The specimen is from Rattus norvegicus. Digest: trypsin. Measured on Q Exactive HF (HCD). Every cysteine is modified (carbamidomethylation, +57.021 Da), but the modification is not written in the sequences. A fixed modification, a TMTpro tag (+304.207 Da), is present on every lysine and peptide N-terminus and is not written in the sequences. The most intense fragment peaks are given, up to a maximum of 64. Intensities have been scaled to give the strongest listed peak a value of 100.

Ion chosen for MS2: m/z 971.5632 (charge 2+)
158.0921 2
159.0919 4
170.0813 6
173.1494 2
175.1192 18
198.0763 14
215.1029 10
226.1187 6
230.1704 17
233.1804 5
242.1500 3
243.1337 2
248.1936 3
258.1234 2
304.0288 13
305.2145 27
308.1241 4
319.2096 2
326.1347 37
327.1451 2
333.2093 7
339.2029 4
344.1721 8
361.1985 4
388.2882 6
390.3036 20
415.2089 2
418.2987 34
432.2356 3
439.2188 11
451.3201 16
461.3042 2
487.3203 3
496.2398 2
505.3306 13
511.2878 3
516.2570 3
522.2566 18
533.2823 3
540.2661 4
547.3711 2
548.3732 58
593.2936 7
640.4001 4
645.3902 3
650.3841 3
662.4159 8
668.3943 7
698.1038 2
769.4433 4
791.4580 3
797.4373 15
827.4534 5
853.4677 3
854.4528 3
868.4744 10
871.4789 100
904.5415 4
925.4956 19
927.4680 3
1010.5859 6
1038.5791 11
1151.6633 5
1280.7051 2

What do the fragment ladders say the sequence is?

In neutral form, the 2+ precursor at m/z 971.5632 has a mass of 1941.112 Da.

y series, C-terminal end first, starting from the mass of water plus a proton (19.018):
y1 451.3201: +432.3023 = K(+304.21)
y2 548.3732: +97.0531 = P
y3 662.4159: +114.0427 = N
y4 791.4580: +129.0421 = E
y5 904.5415: +113.0835 = L/I
Final y -> MH+: 1037.58 = a stretch that the mass alone does not identify

Reading the b ions from the N-terminus, with a proton (1.007) as the start:
b1 418.2987: +417.2914 = L/I with the terminal +304.21
b2 505.3306: +87.0319 = S
b3 668.3943: +163.0637 = Y
b4 797.4373: +129.0430 = E
b5 868.4744: +71.0371 = A
b6 925.4956: +57.0212 = G
b7 1038.5791: +113.0835 = L/I
b8 1151.6633: +113.0842 = L/I
b9 1280.7051: +129.0418 = E
Last b ion to whole peptide (MH+, less water): 643.40 = a stretch that the mass alone does not identify

Match: ISYEAGILENPK, calculated mass 1941.107 Da. Caveat: nothing in these steps tells L from I.

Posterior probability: 99%
Assigned peaks: 242.1500 AGI internal, 305.2145 tag ion, 390.3036 a1, 418.2987 b1, 451.3201 y1, 487.3203 b2-H2O, 505.3306 b2, 548.3732 y2, 640.4001 a3, 645.3902 y3-NH3, 650.3841 b3-H2O, 662.4159 y3, 668.3943 b3, 769.4433 a4, 791.4580 y4, 797.4373 b4, 868.4744 b5, 904.5415 y5, 925.4956 b6, 1010.5859 a7, 1038.5791 b7, 1151.6633 b8, 1280.7051 b9